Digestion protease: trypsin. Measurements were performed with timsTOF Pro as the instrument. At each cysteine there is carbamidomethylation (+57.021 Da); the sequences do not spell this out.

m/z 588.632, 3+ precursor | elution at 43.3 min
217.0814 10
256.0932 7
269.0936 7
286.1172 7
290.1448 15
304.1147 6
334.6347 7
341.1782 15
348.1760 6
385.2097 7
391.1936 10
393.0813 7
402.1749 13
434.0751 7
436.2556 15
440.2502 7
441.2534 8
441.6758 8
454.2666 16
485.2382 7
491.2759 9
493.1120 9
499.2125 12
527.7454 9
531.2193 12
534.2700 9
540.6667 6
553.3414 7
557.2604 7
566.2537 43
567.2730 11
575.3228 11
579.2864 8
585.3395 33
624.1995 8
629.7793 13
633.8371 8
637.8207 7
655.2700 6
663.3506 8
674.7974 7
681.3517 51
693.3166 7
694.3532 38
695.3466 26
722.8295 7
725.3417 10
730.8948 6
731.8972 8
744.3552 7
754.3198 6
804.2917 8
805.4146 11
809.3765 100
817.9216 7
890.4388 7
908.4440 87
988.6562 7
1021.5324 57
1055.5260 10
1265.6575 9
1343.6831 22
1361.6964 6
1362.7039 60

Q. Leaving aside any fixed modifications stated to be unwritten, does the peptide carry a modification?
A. No modification to report.

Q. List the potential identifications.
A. SSEVPDKIVDKFEDR
Reliability: confident

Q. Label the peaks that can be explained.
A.
217.08 → int. SE
290.14 → y2
304.11 → b3
341.18 → int. PDK
391.19 → int. DKF
440.25 → int. VPDK
454.27 → int. PDKI
566.25 → y4
575.32 → y9^2+
681.35 → y11^2+
694.35 → y5
725.34 → b7-H2O
730.89 → y12^2+
809.38 → y6
890.44 → y7-H2O
908.44 → y7
1021.53 → y8
1343.68 → y11-H2O
1361.70 → y11

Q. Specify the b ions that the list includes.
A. b3.